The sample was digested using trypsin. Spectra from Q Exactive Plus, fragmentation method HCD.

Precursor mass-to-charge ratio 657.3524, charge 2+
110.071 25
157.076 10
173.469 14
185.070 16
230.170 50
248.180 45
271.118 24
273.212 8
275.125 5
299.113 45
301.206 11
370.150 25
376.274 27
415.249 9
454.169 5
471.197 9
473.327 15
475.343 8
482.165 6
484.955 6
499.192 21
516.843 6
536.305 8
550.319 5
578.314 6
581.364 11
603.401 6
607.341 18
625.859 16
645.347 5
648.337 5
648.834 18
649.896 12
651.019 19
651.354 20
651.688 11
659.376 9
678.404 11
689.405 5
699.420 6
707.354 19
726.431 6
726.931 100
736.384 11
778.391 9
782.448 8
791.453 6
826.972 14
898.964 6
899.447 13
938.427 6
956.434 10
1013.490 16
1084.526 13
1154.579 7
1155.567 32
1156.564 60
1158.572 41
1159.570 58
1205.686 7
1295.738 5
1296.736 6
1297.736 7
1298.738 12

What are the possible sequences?
(+229.16)-ANYEAC(+57.02)K(+229.16)
Confidence in the match: 90%
Also possible: none in contention

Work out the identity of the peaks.
tag ion 230.170, a1 273.212, b1 301.206, y1 376.274, b2 415.249, y2 536.305, a3 550.319, b3 578.314, y3 607.341, precursor-H2O^2 648.337, precursor-NH3^2 648.834, b4 707.354, y4 736.384, b5 778.391, y5 899.447, b6 938.427, y6 1013.490